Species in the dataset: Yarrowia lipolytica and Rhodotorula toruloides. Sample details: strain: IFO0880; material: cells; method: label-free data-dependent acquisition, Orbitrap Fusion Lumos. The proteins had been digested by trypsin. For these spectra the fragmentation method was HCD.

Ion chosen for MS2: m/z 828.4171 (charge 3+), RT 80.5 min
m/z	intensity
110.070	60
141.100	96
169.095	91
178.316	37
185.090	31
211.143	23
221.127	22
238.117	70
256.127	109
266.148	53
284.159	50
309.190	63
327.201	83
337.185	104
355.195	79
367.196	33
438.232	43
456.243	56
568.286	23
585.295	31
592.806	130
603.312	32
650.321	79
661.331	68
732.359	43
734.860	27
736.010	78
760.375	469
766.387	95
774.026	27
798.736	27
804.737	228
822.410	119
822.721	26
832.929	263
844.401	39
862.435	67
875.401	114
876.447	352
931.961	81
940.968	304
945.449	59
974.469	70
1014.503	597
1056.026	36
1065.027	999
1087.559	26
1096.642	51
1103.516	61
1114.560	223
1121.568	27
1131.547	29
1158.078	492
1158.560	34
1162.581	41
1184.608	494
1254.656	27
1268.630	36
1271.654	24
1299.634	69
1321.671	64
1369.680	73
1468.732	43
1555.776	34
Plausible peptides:
* APSVTFESPVFHPLVDPVSGNMR (99%)
Modifications: none
Chemical formula: C112H171N29O33S
Monoisotopic mass: 2482.2315 Da
Precursor error: -0.8 ppm
Intensity explained: 87%
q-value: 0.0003
Measured neutral mass: 2482.229 Da
Fragment ions: {"Imm-H": 110.07, "a2": 141.10, "b2": 169.10, "int(PS)": 185.09, "int(PL)": 211.14, "b3-H2O": 238.12, "b3": 256.13, "int(PSV-H2O)": 266.15, "int(PSV)": 284.16, "a4": 327.20, "b4-H2O": 337.19, "b4": 355.20, "b5-H2O": 438.23, "b5": 456.24, "b6-H2O": 585.30, "y11++": 592.81, "b6": 603.31, "b12++": 650.32, "y12++": 661.33, "b7": 732.36, "y7": 760.38, "y22+++": 804.74, "prec-H2O+++": 822.41, "y15++": 832.93, "b16++": 862.44, "y8": 875.40, "y16++": 876.45, "y17-H2O++": 931.96, "y17++": 940.97, "y9": 974.47, "y18++": 1014.50, "y19-H2O++": 1056.03, "y19++": 1065.03, "y10": 1087.56, "y20++": 1114.56, "y21++": 1158.08, "b11": 1162.58, "y11": 1184.61, "b12": 1299.63, "y12": 1321.67, "y13": 1468.73}